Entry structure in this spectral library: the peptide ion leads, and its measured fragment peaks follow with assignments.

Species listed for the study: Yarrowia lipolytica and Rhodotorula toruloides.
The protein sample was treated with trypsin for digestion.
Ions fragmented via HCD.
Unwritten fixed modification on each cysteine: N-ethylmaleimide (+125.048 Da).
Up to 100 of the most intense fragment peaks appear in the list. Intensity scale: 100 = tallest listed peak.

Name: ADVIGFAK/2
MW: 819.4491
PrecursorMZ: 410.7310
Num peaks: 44
115.0854 5
120.0796 7 imm. F
129.1010 11 y1-H2O
130.0850 5 y1-NH3
141.0645 39
147.1114 16 y1
159.0750 27 a2
171.1114 1 IG internal
177.1008 6 GF-CO internal
185.1634 17 VI-CO internal
187.0699 34 b2
187.1061 9 DV-CO internal
200.1379 6 y2-H2O
205.0957 5 GF internal
213.1582 7 VI internal
215.1011 3 DV internal
218.1484 30 y2
219.1113 1 FA internal
240.1328 8
258.1434 3 a3
268.1278 1 b3-H2O
270.1797 5 VIG internal
273.1584 2
276.1326 6 GFA internal
286.1382 21 b3
317.6983 3 y6++
318.1796 11 IGF internal
328.1846 1 DVI internal
353.2166 8
361.2220 4
365.2166 13 y3
375.2013 3
385.2063 3 DVIG internal
387.2010 3
389.2162 6 IGFA internal
389.2583 2
417.2481 2 VIGF internal
422.2382 100 y4
460.2899 2
488.2850 2
517.3113 2
535.3222 99 y5
634.3904 67 y6
749.4171 34 y7
Probability correct: 0.99

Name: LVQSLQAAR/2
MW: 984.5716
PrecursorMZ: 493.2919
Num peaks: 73
110.0702 3
120.0797 3
129.1015 1
130.0853 1
136.0745 2
147.1115 1
171.1120 1
175.1178 9 y1
177.1013 3
178.3263 2
185.1636 57 a2
185.1841 2
198.0871 1 QS-H2O internal
199.1792 3
200.1823 3
204.1349 1
205.0974 1
213.1584 21 b2
216.0971 2 QS internal
228.1330 4 VQ internal
242.1488 1 LQ internal
246.1548 5 y2
266.1487 1
271.1573 2 y5-NH3++
279.6696 2 y5++
284.1600 1
311.1657 1
317.1917 15 y3
329.1814 3 QSL internal
341.2174 7 b3
369.6965 1
378.2102 38 y7-H2O++
378.2669 1
378.7050 3 y7-NH3++
387.2154 13 y7++
407.7158 1
410.2366 2 b4-H2O
414.7881 1
419.2339 2
427.7450 2 y8-H2O++
428.2408 2 y8-NH3++
436.2220 2
436.7493 2 y8++
440.2116 4
445.2508 17 y4
460.5665 1
475.2318 2
483.7290 1
484.2282 5
506.2763 1
511.2479 1
541.3156 1
558.3339 14 y5
566.2469 1
591.2976 1
594.2550 1
621.3026 1
627.3596 2 y6-H2O
641.8223 1
645.2437 2
645.3662 50 y6
681.2872 5
690.3345 2
755.4127 7 y7-H2O
756.3943 16 y7-NH3
757.3804 6
758.3862 7
773.4244 100 y7
773.5966 1
780.3533 2
815.4636 1
871.4494 2
872.4904 6 y8
Probability correct: 0.99

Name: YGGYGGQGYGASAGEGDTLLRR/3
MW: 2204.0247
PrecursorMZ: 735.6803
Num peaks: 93
110.0704 2
119.0481 1
136.0746 27 imm. Y
148.0754 1
158.0919 2 y1-NH3
175.1176 4 y1
178.3214 4
186.0866 2 GQ internal
193.0959 9 a2
195.4920 1
200.1017 6
201.0853 3
218.1137 1
221.0908 11 b2
233.0912 2
243.1105 1
262.1213 1
278.1122 17 b3
287.5251 1
295.1397 2
303.1767 8
314.1421 2
325.1861 4
326.1256 3
329.7202 2 y5++
335.1342 3 GGYG internal
369.1710 1
375.2011 7
376.0044 1
396.1542 2
397.1653 2
413.1805 11
460.2910 3
468.1990 3
470.2014 2
475.2866 2
488.2843 3
519.2255 2
525.2235 1
527.2218 2
551.2524 2
587.8163 2 y11++
589.3320 3
594.3201 6
623.3273 4 y12++
638.2542 1
643.3168 2
650.6407 2
651.8395 20 y13++
658.4358 6 y5
662.9625 1
666.2751 1
675.3199 2
683.2910 4
695.2866 1
729.6749 6 prec-H2O+++
733.3724 11 y14++
752.8207 4
753.3776 2 y15-NH3++
761.8831 53 y15++
778.8333 2
787.3339 12
787.8481 2
796.3359 15
813.4448 1 y7-NH3
816.9075 2 y16-H2O++
817.3993 9 y16-NH3++
825.9130 12 y16++
836.9034 2
845.9082 3 y17-NH3++
854.4221 37 y17++
873.9230 4 y18-H2O++
874.4218 6 y18-NH3++
882.9328 100 y18++
883.2249 2
885.8945 1
887.4193 2
892.4015 2
901.4050 10
955.9614 2 y19-NH3++
958.4227 7
964.4630 15 y19++
975.9554 1
984.9529 2
992.9739 24 y20++
993.9416 5
999.5132 2 y9-NH3
1012.4836 2 y21-H2O++
1012.9698 3 y21-NH3++
1021.4845 39 y21++
1146.4689 2
1187.6282 3
1448.7026 2 y14-NH3
Probability correct: 0.99